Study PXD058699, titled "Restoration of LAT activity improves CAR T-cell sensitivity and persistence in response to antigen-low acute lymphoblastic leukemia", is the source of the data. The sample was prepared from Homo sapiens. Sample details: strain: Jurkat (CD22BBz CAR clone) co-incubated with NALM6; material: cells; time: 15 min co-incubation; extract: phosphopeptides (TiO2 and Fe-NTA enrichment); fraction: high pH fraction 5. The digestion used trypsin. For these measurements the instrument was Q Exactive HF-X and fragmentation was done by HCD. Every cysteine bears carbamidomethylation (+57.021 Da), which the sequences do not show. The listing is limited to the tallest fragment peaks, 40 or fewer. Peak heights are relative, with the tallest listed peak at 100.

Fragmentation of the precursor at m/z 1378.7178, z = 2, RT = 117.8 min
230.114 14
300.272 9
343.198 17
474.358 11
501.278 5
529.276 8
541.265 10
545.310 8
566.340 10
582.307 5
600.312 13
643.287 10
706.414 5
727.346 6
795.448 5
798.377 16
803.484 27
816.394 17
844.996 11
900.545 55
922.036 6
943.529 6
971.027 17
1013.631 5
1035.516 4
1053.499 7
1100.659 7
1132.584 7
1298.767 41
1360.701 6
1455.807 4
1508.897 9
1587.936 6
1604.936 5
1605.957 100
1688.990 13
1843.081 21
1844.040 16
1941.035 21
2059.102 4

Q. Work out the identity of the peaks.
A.
ion	m/z
y(4)	474.358
y(7)	803.484
y(8)	900.545
y(9)	1013.631
y(10)	1100.659
y(12)	1298.767
y(14)	1508.897
y(15)	1605.957
y(18)	1941.035
y(18)(2+)	971.027
b(2)	230.114
b(3)	343.198
b(4)	529.276
b(5)	600.312
b(7)	816.394
y(15)-H2O	1587.936
y(16)-H3PO4	1688.990
y(16)-H3PO4(2+)	844.996
y(18)-H3PO4	1843.081
y(18)-H3PO4(2+)	922.036
b(5)-H2O	582.307
b(7)-H2O	798.377
b(10)-H3PO4	1053.499
b(13)-H3PO4	1360.701
a(4)	501.278
internal-PGT[Phospho]PPL	643.287

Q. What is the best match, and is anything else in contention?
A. TQLWASEPGT[Phospho]PPLPTSLPSQNPILK[Label:2H(4)], 0.99

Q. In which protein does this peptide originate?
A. Serrate RNA effector molecule homolog (SRRT, Q9BXP5), residues 535 to 559.

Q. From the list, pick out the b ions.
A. b2, b3, b4, b5 and b7.

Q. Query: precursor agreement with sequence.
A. Expected m/z 1378.7141; deviation +2.7 ppm.

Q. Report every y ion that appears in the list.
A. y4, y7, y8, y9, y10, y12, y14, y15 and y18.